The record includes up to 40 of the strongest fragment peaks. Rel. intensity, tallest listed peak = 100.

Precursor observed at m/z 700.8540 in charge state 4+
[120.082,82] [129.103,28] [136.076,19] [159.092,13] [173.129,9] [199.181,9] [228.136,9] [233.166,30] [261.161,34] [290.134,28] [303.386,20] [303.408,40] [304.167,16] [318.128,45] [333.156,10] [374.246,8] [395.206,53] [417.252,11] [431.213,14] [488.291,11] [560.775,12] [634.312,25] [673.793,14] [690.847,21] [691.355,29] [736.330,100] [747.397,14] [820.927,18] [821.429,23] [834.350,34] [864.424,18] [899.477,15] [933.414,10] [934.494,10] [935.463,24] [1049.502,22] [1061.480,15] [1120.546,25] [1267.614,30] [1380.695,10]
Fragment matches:
736.330: y_6
120.082: immonium F
395.206: y_3
318.128: b_2
834.350: b_7
261.161: int FL
1267.614: y_11
233.166: int FL-CO
691.355: y_12++ isotope
290.134: a_2
1120.546: y_10
634.312: y_11++
935.463: y_8
821.429: y_14++ isotope
1049.502: y_9
690.847: y_12++
136.076: immonium Y
820.927: y_14++
864.424: y_7
304.167: int GVF
1061.480: b_10
431.213: b_3
747.397: y_13++
159.092: immonium W
560.775: y_10++
417.252: int GVFL
934.494: y_17++
333.156: int FAN
933.414: b_8
1380.695: y_12
228.136: int VAG
374.246: int FLI
Best candidate: MWISNSDVAGVFLIFANAKPEDGYR - 99%
Molecular formula: C128H190N32O37S
Explained intensity: 85%
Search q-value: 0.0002
Measured neutral mass: 2799.387 Da

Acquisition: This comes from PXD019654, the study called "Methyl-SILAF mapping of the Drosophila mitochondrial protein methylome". Biological source: Drosophila melanogaster. Proteolysis was carried out with trypsin. The method of fragmentation was HCD.